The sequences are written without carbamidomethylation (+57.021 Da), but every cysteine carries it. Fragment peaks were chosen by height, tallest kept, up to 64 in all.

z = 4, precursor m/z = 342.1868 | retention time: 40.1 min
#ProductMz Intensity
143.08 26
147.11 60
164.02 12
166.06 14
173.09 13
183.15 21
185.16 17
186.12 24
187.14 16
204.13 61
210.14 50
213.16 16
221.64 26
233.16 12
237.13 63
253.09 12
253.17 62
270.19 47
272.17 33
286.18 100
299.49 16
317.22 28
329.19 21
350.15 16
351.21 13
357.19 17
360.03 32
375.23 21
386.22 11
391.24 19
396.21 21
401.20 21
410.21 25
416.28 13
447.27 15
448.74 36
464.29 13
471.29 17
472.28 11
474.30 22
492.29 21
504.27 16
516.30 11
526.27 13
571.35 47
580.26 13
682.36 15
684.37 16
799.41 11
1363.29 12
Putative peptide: LRAEPDHMVLGK (99%)
Chemical formula: C59H100N18O17S
Monoisotopic mass: 1364.7235 Da
Precursor mass error: -3.9 ppm
Share of listed intensity explained: 39%
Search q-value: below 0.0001
Observed mass: 1364.718 Da
Order taken from the database: L1-R2, A3-E4
Identified fragments: 147.11 y1, 204.13 y2, 317.22 y3, 416.28 y4, 684.37 y6, 799.41 y7, 448.74 y8²⁺, 299.49 y8³⁺, 270.19 b2, 682.36 b6, 410.21 b7²⁺, 186.12 y2-H2O, 253.17 b2-NH3, 401.20 b7-H2O²⁺, 350.15 int. PDH, 357.19 int. RAE, 580.26 int. PDHMV

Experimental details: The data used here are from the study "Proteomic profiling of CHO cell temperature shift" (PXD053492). The origin of the sample is Cricetulus griseus. Recorded for this sample: strain: CHO-K1 (monoclonal antibody producing); material: cells; medium: SFM-II; treatment: 37 °C (no shift). Proteolysis: trypsin. Instrument: Orbitrap Eclipse (fragmentation by HCD).